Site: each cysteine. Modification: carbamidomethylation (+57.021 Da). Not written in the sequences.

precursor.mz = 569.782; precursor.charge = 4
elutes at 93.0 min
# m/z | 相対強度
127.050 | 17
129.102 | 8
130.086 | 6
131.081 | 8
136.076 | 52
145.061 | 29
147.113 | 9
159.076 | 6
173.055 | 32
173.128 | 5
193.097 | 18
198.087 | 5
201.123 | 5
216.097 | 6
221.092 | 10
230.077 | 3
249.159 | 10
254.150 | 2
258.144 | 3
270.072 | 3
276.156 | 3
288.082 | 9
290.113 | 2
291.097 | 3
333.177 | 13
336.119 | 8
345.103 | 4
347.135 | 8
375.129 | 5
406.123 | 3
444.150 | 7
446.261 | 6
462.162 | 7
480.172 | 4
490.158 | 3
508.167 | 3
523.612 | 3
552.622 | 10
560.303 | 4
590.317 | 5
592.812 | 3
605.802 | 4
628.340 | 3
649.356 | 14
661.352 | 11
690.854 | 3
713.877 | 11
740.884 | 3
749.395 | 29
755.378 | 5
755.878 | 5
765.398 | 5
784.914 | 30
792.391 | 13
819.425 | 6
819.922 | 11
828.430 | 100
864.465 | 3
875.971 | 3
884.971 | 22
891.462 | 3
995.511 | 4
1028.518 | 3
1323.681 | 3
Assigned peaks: 147.113 is y1+ +K, 276.156 is y2+ +E, 333.177 is y3+ +G, 446.261 is y4+ +L, 560.303 is y5+ +N, 661.352 is y6+ +T, 792.391 is y7+ +M, 891.462 is y8+ +V, 1028.518 is y9+ +H, 592.812 is y10++ +R, 649.356 is y11++ +L, 713.877 is y12++ +E, 749.395 is y13++ +A, 784.914 is y14++ +A, 523.612 is y14+++, 828.430 is y15++ +S, 552.622 is y15+++, 884.971 is y16++ +I, 590.317 is y16+++, 173.055 is b2+ +DG, 288.082 is b3+ +N[Deamidated], 345.103 is b4+ +G, 508.167 is b5+ +Y, 129.102 is y1-H2O+, 130.086 is y1-NH3+, 258.144 is y2-H2O+, 740.884 is y13-NH3++, 819.425 is y15-H2O++, 819.922 is y15-NH3++, 875.971 is y16-H2O++, 270.072 is b3-H2O+, 490.158 is b5-H2O+, 145.061 is a2+, 480.172 is a5+, 131.081 is internal-SA-CO, 159.076 is internal-SA, 173.128 is internal-IS-CO, 193.097 is internal-GY-CO, 198.087 is internal-TN-H2O, 201.123 is internal-IS, 216.097 is internal-TN, 221.092 is internal-GY, 230.077 is internal-GN[Deamidated]G, 336.119 is internal-N[Deamidated]GY, 136.076 is Y immonium
Proposed peptide: DGN[Deamidated]GYISAAELRHVMTNLGEK
How sure: very strong
Also possible: n/a
Molecular formula: C96H154N28O34S
Calculated mass: 2275.0903 Da
Matched intensity: 84%
Backbone bonds with an ion: 19 of 20
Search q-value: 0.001
Observed mass: 2275.099 Da

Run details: Proteins were subjected to digestion with trypsin. Spectra from Orbitrap Exploris 480, fragmentation method HCD.